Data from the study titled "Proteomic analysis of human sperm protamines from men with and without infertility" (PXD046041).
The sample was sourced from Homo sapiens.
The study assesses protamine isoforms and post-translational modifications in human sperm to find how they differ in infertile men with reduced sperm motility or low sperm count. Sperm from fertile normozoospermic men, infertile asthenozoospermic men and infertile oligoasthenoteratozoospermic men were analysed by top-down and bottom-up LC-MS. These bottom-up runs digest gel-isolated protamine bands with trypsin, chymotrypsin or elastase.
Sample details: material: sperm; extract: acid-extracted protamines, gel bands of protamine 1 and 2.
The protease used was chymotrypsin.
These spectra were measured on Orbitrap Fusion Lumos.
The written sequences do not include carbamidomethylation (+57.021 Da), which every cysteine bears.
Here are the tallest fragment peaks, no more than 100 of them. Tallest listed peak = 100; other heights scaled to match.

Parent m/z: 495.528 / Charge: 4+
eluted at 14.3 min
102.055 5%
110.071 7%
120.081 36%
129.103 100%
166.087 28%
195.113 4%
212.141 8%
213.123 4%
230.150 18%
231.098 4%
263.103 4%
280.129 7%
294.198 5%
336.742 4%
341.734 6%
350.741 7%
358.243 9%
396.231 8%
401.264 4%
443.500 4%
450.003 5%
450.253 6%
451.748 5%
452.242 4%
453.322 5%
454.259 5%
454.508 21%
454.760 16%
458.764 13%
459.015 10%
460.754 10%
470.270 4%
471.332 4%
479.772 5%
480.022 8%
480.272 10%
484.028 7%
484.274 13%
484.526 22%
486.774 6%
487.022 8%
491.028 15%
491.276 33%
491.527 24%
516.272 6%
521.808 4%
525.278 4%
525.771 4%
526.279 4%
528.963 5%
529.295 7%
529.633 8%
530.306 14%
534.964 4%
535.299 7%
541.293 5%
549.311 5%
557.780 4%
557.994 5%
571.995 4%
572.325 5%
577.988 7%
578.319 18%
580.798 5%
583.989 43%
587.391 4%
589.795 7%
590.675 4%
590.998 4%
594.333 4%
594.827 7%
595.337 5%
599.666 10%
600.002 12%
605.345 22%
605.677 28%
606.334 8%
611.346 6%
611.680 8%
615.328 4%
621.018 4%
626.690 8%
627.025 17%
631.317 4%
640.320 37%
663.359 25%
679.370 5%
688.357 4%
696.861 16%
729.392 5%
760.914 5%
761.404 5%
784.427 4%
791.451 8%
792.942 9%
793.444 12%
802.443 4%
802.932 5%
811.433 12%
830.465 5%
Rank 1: TKKTKLTEEEKNRLNF
ID confidence: confident
PTMs: none
Formula: C86H147N25O28
Monoisotopic mass: 1978.0847 Da
Explained intensity: 53%
Bond coverage: 15 of 15
Observed mass: 1978.083 Da
Interpreted peaks: {"166.09": "y1", "280.13": "y2", "549.31": "y4", "663.36": "y5", "791.45": "y6", "396.23": "y6^2", "460.75": "y7^2", "525.28": "y8^2", "589.80": "y9^2", "640.32": "y10^2", "696.86": "y11^2", "760.91": "y12^2", "811.43": "y13^2", "541.29": "y13^3", "583.99": "y14^3", "626.69": "y15^3", "470.27": "y15^4", "230.15": "b2", "358.24": "b3", "587.39": "b5", "294.20": "b5^2", "350.74": "b6^2", "401.26": "b7^2", "530.31": "b9^2", "594.83": "b10^2", "529.63": "b13^3", "605.35": "b15^3", "263.10": "y2-NH3", "451.75": "y7-H2O^2", "452.24": "y7-NH3^2", "516.27": "y8-H2O^2", "580.80": "y9-H2O^2", "631.32": "y10-H2O^2", "688.36": "y11-NH3^2", "212.14": "b2-H2O", "213.12": "b2-NH3", "341.73": "b6-H2O^2", "491.03": "prec-H2O^4", "491.28": "prec-NH3^4", "231.10": "int. TE", "471.33": "int. KTKL", "102.06": "imm. E", "120.08": "imm. F", "491.53": "prec-NH3^4 isotope", "605.68": "b15^3 isotope", "627.03": "y15^3 isotope"}